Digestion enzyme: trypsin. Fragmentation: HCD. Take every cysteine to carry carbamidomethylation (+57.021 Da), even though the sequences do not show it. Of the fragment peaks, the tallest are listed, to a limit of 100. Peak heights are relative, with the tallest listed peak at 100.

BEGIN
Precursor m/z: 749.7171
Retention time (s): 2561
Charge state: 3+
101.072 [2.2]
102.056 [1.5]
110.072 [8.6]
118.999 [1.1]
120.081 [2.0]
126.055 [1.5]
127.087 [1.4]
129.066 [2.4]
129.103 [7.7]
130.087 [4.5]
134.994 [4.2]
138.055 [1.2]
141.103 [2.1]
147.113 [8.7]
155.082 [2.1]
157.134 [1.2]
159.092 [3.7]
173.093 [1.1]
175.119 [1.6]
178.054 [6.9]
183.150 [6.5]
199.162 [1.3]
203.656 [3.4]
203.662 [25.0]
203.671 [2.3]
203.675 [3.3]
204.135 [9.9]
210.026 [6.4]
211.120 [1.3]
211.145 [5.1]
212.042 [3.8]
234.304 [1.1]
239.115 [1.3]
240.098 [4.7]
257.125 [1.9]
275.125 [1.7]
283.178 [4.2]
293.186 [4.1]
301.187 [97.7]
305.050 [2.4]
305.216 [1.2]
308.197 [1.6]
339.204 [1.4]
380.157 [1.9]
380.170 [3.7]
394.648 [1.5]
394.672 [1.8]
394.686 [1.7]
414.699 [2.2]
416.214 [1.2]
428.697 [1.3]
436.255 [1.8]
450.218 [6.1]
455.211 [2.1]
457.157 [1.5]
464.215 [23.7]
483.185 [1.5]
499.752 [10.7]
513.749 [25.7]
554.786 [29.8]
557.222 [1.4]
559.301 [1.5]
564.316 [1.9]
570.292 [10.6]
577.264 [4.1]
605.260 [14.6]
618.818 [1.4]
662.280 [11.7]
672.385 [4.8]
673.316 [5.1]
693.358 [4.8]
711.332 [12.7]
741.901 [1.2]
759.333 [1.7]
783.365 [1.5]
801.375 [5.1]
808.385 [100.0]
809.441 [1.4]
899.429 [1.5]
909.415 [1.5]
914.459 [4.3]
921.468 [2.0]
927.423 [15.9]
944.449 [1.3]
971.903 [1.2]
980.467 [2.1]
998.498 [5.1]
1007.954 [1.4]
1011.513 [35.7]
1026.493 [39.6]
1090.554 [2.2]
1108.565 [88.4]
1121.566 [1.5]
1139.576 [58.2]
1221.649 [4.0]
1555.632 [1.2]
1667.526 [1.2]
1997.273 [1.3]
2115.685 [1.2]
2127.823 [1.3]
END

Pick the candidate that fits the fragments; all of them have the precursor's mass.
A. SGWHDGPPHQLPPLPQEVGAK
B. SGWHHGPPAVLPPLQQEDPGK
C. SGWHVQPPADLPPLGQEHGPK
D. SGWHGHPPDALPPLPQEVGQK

B = SGWHHGPPAVLPPLQQEDPGK. Totals of matched b and y ions: 1 for A, 23 for B, 2 for C and 5 for D.

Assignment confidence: high
Assigned peaks:
  301.187 y3
  1108.565 y10
  1139.576 b11
  1026.493 b10
  1011.513 y9
  554.786 y10²⁺
  513.749 b10²⁺
  464.215 b9²⁺
  927.423 b9
  605.260 b5
  711.332 int(PLQQED)
  662.280 b6
  570.292 b11²⁺
  204.135 y2
  147.113 y1
  110.072 Imm-H
  129.103 y1-H2O
  183.150 int(LP-CO)
  673.316 y6
  998.498 a10
  801.375 y7
  211.145 int(LP)
  693.358 int(PPLQQE)
  130.087 y1-NH3
  914.459 y8
  283.178 y3-H2O
  577.264 a5
  1221.649 y11
  380.170 b7²⁺
  159.092 Imm-W
  101.072 Imm-Q
  1090.554 y10-H2O
  455.211 b9-H2O²⁺
  155.082 int(GP)
  257.125 int(QQ)
  564.316 int(PPLQQ)
  436.255 int(PPLQ)
  759.333 b7
  275.125 int(HH)
  308.197 int(LPP)
  783.365 y7-H2O
  909.415 b9-H2O
  102.056 Imm-E
  1121.566 b11-H2O
  899.429 a9
  339.204 int(PLQ)
  618.818 b12²⁺
  127.087 int(GP-CO)
  428.697 b8²⁺
  416.214 y4